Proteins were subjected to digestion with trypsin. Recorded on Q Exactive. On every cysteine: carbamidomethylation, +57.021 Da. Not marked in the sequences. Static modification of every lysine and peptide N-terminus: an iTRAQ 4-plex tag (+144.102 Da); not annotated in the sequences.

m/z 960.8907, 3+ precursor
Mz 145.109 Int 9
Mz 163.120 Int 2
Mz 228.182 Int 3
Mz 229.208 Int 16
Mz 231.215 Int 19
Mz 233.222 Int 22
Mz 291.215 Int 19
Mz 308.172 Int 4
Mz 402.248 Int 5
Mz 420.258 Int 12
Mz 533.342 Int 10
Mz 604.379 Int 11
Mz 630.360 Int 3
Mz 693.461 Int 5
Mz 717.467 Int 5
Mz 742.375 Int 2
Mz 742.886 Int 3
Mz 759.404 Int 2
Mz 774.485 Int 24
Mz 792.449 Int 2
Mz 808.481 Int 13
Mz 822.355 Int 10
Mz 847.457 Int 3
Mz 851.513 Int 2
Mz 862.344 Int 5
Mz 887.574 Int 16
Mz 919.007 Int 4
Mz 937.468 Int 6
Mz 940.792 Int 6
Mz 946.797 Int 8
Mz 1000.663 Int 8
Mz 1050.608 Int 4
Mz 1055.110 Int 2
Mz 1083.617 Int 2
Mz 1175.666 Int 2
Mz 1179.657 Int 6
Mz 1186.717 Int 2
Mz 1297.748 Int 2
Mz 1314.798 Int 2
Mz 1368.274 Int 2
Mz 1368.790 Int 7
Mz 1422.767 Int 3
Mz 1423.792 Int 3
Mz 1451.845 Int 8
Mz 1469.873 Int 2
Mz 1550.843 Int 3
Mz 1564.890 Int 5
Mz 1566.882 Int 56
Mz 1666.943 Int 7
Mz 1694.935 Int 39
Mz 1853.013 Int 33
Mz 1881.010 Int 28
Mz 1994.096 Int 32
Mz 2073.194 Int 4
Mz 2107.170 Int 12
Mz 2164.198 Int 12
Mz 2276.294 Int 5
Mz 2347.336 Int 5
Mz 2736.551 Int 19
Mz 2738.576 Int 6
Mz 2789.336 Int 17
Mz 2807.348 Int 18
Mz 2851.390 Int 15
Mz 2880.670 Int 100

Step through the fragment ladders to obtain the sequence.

Neutral mass 2879.650 Da (precursor m/z 960.8907, 3+).

In the y series, reading runs from the C-terminus and begins at water plus a proton (19.018):
y1 291.215: +272.197 = K(+144.10)
y2 420.258: +129.043 = E
y3 533.342: +113.084 = L/I
y4 604.379: +71.037 = A
y5 717.467: +113.088 = L/I
y6 774.485: +57.018 = G
y7 887.574: +113.089 = L/I
y8 1000.663: +113.089 = L/I
y10 1314.798: +314.135 = maybe Q + W; order not shown
y ion 2073.194: +758.396 = unidentified residues
From the final y ion to the full peptide (MH+): 807.46 = unidentified residues

Reading the b ions from the N-terminus, with a proton (1.007) as the start:
b1 308.172: +307.165 = Y with the terminal +144.10
b3 693.461: +385.289 = maybe K(+144.10) + L/I; order not shown
b4 808.481: +115.020 = D
b6 1050.608: +242.127 = maybe E + L/I; order not shown
b7 1179.657: +129.049 = E
b8 1451.845: +272.188 = K(+144.10)
b9 1566.882: +115.037 = D
b10 1694.935: +128.053 = Q
b11 1881.010: +186.075 = W
b12 1994.096: +113.086 = L/I
b13 2107.170: +113.074 = L/I
b14 2164.198: +57.028 = G

These singly charged ions give only part of the sequence: Y<gap 385.289>D<gap 242.127>EKDQWLLGLALEK. Any L could be I.

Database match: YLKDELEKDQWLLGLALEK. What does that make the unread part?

385.289: LK[+144.1021], 385.281 by calculation
242.127: EL, 242.127 by calculation
Its calculated mass is 2879.650 Da, and the precursor gives 2879.650.

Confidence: 99%
Matched peaks: 291.215 = y1 +K, 420.258 = y2 +E, 533.342 = y3 +L, 604.379 = y4 +A, 717.467 = y5 +L, 774.485 = y6 +G, 887.574 = y7 +L, 1000.663 = y8 +L, 1186.717 = y9 +W, 1314.798 = y10 +Q, 851.513 = y12^2 +KD, 2073.194 = y15 +ELE, 308.172 = b1 +Y, 693.461 = b3 +LK, 808.481 = b4 +D, 1050.608 = b6 +EL, 1179.657 = b7 +E, 1451.845 = b8 +K, 1566.882 = b9 +D, 1694.935 = b10 +Q, 1881.010 = b11 +W, 1994.096 = b12 +L, 2107.170 = b13 +L, 2164.198 = b14 +G, 402.248 = y2-H2O, 1297.748 = y10-NH3, 1666.943 = a10, 1853.013 = a11, 2880.670 = precursor, 630.360 = int(LKDE), 145.109 = whole tag